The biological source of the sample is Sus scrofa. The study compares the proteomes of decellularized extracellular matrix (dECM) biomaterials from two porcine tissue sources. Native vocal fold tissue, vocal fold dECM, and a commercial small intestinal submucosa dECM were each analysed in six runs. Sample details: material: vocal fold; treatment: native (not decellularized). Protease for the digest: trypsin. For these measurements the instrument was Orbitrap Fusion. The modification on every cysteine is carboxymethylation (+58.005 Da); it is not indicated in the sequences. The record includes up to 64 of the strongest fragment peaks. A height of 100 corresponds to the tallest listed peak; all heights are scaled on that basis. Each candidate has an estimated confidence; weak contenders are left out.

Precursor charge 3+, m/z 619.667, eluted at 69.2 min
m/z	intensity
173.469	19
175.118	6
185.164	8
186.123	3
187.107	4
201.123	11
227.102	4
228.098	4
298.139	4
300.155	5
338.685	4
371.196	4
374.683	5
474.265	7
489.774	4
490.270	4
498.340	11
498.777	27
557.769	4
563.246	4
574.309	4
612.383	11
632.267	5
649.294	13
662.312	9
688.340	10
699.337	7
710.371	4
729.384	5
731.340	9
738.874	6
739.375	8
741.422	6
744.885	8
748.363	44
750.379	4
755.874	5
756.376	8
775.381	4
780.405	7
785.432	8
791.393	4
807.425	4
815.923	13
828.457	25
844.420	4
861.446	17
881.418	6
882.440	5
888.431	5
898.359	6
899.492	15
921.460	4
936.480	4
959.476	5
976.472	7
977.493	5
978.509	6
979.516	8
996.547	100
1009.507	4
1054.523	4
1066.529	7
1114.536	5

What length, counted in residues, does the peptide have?
17 residues long.

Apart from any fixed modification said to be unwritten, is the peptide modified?
No, nothing to report.

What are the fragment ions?
y1 +R at 175.12 | y4 +PLL at 498.34 | y5 +N at 612.38 | y6 +E at 741.42 | y7 +S at 828.46 | y8 +A at 899.49 | y9 +P at 996.55 | y9 2+ at 498.78 | b2 +GK at 186.12 | b6 at 649.29 | b7 +V at 748.36 | b7 2+ at 374.68 | b8 +L at 861.45 | y9-NH3 at 979.52 | y9-H2O 2+ at 489.77 | b6-NH3 at 632.27 | b7-NH3 at 731.34 | b8-NH3 at 844.42

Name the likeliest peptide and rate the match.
{"GKADYNVLPASENPLLR": "near certain, 99%"}

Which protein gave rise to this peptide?
Nebulin isoform 3 (A0A481BBQ7), residues 352 to 368; it is shared, with other genes numbering 20.